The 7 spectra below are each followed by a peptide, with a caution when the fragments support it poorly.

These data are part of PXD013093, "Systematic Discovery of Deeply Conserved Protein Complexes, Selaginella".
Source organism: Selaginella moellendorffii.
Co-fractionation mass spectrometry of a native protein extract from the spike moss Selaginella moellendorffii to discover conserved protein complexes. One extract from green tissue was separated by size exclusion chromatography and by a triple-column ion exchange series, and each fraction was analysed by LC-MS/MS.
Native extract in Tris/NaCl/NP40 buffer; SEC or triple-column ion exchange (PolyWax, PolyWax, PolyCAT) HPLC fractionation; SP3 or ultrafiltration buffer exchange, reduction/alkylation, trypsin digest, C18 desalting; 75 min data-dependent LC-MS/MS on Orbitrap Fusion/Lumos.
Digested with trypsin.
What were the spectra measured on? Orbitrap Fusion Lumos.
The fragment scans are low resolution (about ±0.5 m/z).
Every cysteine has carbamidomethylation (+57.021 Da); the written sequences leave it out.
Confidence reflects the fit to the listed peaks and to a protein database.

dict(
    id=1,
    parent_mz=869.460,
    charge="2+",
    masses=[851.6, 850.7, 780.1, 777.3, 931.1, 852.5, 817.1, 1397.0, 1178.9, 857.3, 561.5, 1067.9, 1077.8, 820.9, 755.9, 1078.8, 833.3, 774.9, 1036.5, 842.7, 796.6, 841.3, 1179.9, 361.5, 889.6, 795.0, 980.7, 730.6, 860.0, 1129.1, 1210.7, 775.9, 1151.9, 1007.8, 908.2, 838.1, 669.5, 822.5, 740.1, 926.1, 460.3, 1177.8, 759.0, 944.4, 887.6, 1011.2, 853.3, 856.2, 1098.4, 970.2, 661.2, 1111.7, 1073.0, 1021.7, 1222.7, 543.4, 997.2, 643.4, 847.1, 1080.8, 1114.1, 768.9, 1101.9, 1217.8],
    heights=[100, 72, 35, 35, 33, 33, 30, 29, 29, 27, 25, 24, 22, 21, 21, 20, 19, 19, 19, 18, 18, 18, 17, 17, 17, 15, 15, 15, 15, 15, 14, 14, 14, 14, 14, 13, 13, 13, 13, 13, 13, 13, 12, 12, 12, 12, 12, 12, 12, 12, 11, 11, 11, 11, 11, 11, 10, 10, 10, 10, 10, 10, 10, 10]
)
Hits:
1. DLIAFTW[Trp->Kynurenin]NIVTVEGR | 0.90
Modified residues: oxidation to kynurenine on W7
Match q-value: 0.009
Order not fixed by the main ion series: D1-I3, A4-F5, N8-V10, T11-V12, E13-R15
Explained peaks: 361.5 [y(3)]; 561.5 [y(5)]; 887.6 [y(8)]; 1077.8 [y(9)]; 1178.9 [y(10)]; 1397.0 [y(12)]; 851.6 [b(7)]; 1177.8 [b(10)]; 852.5 [b(7) iso1]; 1179.9 [y(10) iso1]

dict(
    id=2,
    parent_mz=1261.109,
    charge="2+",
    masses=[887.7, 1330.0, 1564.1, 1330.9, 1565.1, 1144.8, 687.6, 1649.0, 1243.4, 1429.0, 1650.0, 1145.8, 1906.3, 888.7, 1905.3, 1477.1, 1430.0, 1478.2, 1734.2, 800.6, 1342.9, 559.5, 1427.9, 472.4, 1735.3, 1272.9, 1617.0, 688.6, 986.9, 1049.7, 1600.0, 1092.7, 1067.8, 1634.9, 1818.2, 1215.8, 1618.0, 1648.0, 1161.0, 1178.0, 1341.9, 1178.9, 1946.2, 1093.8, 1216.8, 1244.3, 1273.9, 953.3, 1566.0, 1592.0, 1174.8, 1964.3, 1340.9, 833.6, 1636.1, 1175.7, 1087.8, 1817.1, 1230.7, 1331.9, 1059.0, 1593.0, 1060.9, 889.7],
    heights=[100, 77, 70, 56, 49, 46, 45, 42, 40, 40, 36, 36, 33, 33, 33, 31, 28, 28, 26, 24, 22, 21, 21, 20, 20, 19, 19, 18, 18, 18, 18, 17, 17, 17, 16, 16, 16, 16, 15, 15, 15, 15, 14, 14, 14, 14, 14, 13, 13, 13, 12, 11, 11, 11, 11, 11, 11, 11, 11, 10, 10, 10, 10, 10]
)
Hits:
1. GGSWNNGN[Deamidated]GLSFGGAGTVSLGASPSIR | 0.55
2. GGSWNN[Deamidated]GNGLSFGGAGTVSLGASPSIR | 0.35
3. GGSWN[Deamidated]NGNGLSFGGAGTVSLGASPSIR | 0.05
These differ only in where the modification sits.
Explained peaks under the best match: 472.4 [y(4)]; 559.5 [y(5)]; 687.6 [y(7)]; 800.6 [y(8)]; 887.7 [y(9)]; 986.9 [y(10)]; 1087.8 [y(11)]; 1144.8 [y(12)]; 1215.8 [y(13)]; 1272.9 [y(14)]; 1330.0 [y(15)]; 1477.1 [y(16)]; 1564.1 [y(17)]; 1734.2 [y(19)]; 1067.8 [y(23)(2+)]; 1161.0 [y(24)(2+)]; 1634.9 [b(18)]; 1059.0 [y(23)-H2O(2+)]; 1174.8 [b(12)-H2O]; 1617.0 [b(18)-H2O]; 1817.1 [b(20)-H2O]; 1946.2 [b(22)-NH3]; 688.6 [y(7) iso1]; 888.7 [y(9) iso1]; 1145.8 [y(12) iso1]; 1216.8 [y(13) iso1]; 1273.9 [y(14) iso1]; 1330.9 [y(15) iso1]; 1478.2 [y(16) iso1]; 1565.1 [y(17) iso1]; 1618.0 [b(18)-H2O iso1]; 1735.3 [y(19) iso1]

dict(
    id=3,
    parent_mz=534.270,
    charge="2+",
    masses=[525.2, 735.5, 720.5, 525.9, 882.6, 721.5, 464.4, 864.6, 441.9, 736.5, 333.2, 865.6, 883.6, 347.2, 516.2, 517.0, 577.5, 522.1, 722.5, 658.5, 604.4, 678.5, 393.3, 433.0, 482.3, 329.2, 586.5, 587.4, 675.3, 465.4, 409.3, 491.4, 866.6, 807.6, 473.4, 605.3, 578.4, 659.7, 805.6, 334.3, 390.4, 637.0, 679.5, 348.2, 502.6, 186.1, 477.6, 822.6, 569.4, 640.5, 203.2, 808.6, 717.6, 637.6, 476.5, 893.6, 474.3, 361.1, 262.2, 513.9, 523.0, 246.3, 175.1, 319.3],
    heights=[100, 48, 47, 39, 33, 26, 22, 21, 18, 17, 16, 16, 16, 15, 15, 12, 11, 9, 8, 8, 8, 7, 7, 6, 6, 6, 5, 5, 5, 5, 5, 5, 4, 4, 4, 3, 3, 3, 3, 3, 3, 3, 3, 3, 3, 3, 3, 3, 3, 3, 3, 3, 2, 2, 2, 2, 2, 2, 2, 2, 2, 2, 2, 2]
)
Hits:
1. NAFGTLAM[Oxidation]AR | 0.99
Modified residues: oxidation on M8
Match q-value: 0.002
Cleavage: one end was not made by the enzyme
Order not fixed by the main ion series: N1-A2
Explained peaks: 246.3 [y(2)]; 393.3 [y(3)]; 464.4 [y(4)]; 577.5 [y(5)]; 678.5 [y(6)]; 735.5 [y(7)]; 882.6 [y(8)]; 441.9 [y(8)(2+)]; 186.1 [b(2)]; 333.2 [b(3)]; 390.4 [b(4)]; 491.4 [b(5)]; 604.4 [b(6)]; 822.6 [b(8)]; 893.6 [b(9)]; 864.6 [y(8)-H2O]; 473.4 [b(5)-H2O]; 586.5 [b(6)-H2O]; 658.5 [b(7)-NH3]; 525.2 [precursor-H2O(2+)]; 465.4 [y(4) iso1]; 578.4 [y(5) iso1]; 605.3 [b(6) iso1]; 659.7 [b(7)-NH3 iso1]; 679.5 [y(6) iso1]; 736.5 [y(7) iso1]; 883.6 [y(8) iso1]

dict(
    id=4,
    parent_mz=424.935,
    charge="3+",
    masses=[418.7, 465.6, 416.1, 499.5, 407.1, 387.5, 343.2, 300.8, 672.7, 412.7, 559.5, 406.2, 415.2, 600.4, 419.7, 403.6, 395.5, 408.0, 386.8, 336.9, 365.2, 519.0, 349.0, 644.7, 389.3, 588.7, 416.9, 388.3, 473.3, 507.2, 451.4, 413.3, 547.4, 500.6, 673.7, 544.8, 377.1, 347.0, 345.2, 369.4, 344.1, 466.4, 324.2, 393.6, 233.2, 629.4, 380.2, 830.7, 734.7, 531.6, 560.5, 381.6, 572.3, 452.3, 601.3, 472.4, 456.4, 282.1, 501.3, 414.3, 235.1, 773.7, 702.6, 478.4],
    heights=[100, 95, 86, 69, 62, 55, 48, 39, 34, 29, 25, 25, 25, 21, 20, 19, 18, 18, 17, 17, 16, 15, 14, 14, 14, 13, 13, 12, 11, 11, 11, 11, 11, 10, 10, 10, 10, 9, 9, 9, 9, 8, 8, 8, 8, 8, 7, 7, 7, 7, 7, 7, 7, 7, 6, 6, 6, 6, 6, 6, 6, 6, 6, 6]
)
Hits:
1. KLVAFITGVPAR via the M+1 peak | 0.99
Modified residues: none
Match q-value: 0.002
Order not fixed by the main ion series: K1-F5, P10-R12
Explained peaks: 343.2 [y(3)]; 499.5 [y(5)]; 600.4 [y(6)]; 300.8 [y(6)(2+)]; 559.5 [b(5)]; 672.7 [b(6)]; 336.9 [b(6)(2+)]; 773.7 [b(7)]; 387.5 [b(7)(2+)]; 830.7 [b(8)]; 416.1 [b(8)(2+)]; 465.6 [b(9)(2+)]; 407.1 [b(8)-H2O(2+)]; 418.7 [precursor-H2O(3+)]; 500.6 [y(5) iso1]; 560.5 [b(5) iso1]; 601.3 [y(6) iso1]; 673.7 [b(6) iso1]

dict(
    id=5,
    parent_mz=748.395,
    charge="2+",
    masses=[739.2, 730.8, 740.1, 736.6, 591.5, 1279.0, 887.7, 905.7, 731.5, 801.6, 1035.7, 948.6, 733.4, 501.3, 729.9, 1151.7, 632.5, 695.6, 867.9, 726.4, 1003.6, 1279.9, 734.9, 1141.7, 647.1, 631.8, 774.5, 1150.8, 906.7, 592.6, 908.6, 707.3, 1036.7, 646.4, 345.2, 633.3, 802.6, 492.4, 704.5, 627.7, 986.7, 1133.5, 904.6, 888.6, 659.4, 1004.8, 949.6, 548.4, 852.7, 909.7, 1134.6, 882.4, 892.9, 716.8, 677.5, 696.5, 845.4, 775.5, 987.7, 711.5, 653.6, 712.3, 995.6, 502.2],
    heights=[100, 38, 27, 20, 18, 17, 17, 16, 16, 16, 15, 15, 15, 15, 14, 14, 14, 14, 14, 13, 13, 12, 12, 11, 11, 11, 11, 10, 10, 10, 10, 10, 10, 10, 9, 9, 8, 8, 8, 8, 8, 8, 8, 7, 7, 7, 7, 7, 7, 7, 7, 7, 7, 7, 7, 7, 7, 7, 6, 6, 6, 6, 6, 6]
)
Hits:
1. QVQCAGFIVFKPT via the M+1 peak | 0.85
Modified residues: only the fixed ones
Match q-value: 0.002
Order not fixed by the main ion series: Q1-A5, G6-F7, P12-T13
Explained peaks: 345.2 [y(3)]; 492.4 [y(4)]; 591.5 [y(5)]; 704.5 [y(6)]; 908.6 [y(8)]; 904.6 [b(8)]; 1003.6 [b(9)]; 1150.8 [b(10)]; 1279.0 [b(11)]; 774.5 [b(7)-NH3]; 887.7 [b(8)-NH3]; 986.7 [b(9)-NH3]; 739.2 [precursor-H2O(2+)]; 775.5 [b(7)-NH3 iso1]; 888.6 [b(8)-NH3 iso1]; 909.7 [y(8) iso1]; 1279.9 [b(11) iso1]

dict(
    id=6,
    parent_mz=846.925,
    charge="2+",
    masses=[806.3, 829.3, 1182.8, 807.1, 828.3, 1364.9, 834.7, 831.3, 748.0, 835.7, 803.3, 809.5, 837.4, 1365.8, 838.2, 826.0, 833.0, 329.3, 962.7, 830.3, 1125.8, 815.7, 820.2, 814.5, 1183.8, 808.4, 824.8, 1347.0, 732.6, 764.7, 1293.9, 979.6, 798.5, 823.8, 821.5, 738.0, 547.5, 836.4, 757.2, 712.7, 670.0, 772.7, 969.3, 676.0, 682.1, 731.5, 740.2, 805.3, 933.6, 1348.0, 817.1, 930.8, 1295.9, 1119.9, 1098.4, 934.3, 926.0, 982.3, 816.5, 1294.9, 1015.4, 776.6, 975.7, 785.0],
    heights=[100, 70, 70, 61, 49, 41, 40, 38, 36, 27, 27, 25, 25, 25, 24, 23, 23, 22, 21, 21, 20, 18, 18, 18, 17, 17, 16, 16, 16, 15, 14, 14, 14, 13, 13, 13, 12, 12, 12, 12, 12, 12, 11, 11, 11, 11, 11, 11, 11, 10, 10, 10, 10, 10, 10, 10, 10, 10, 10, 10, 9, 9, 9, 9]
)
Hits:
1. VVAQLGYDN[Deamidated]GQFAPGR | 0.95
Modified residues: deamidation on N9
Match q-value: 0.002
Order not fixed by the main ion series: D8-N9, G10-Q11, P14-R16
Explained peaks: 329.3 [y(3)]; 547.5 [y(5)]; 732.6 [y(7)]; 962.7 [y(9)]; 1125.8 [y(10)]; 1182.8 [y(11)]; 1295.9 [y(12)]; 712.7 [y(13)(2+)]; 748.0 [y(14)(2+)]; 731.5 [b(7)]; 1293.9 [b(12)]; 1364.9 [b(13)]; 1183.8 [y(11) iso1]; 1294.9 [b(12) iso1]; 1365.8 [b(13) iso1]

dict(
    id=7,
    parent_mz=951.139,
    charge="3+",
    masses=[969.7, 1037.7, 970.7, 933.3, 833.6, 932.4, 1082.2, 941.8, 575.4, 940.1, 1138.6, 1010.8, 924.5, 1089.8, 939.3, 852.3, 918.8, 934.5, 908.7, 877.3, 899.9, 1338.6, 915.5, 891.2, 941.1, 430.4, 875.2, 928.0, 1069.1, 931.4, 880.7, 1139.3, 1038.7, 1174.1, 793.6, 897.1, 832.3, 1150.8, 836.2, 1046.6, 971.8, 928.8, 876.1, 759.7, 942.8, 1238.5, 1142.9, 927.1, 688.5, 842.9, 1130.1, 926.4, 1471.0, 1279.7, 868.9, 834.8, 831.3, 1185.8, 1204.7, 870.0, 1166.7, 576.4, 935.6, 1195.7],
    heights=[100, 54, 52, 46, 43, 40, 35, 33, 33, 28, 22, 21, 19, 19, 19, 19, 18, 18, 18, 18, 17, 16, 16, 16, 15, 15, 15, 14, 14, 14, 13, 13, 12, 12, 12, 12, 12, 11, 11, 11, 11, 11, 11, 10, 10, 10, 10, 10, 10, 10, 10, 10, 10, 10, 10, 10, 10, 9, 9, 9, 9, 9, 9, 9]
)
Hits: unidentified